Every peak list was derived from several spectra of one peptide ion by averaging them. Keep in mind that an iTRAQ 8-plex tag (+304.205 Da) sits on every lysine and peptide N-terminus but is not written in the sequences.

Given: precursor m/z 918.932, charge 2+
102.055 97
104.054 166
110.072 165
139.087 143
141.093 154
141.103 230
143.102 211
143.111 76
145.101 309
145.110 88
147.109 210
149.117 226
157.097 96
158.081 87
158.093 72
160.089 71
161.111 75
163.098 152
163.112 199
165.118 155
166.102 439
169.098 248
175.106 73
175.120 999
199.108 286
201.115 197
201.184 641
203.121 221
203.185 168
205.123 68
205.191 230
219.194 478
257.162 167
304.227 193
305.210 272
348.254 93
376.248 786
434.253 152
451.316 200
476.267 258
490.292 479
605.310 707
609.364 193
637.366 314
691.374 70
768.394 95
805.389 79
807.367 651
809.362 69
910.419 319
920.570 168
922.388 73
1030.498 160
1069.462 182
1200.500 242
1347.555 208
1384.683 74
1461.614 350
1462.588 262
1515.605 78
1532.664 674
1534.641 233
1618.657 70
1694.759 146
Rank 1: ANFMFDSDEAMVR
Estimated probability: 0.99
Mods: only the fixed ones; Calculated mass: 1835.8489 Da; From protein: Chaperone protein ClpB (clpB, P63284); Position in protein: 619-631; Taxon: Escherichia coli; Stretches of unproven order: S7-D8, A10-V12
Assigned peaks:
102.055 → E immonium
104.054 → M immonium
158.093 → y1-NH3
175.120 → y1
257.162 → y2-NH3
305.210 → intact tag
348.254 → a1
376.248 → b1
476.267 → y4
490.292 → b2
605.310 → y5
609.364 → a3
637.366 → b3
768.394 → b4
807.367 → y7
910.419 → parent-NH3++
922.388 → y8
1030.498 → b6
1069.462 → y9
1200.500 → y10
1347.555 → y11
1461.614 → y12

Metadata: Origin (species): Escherichia coli. Precursors were fragmented using HCD.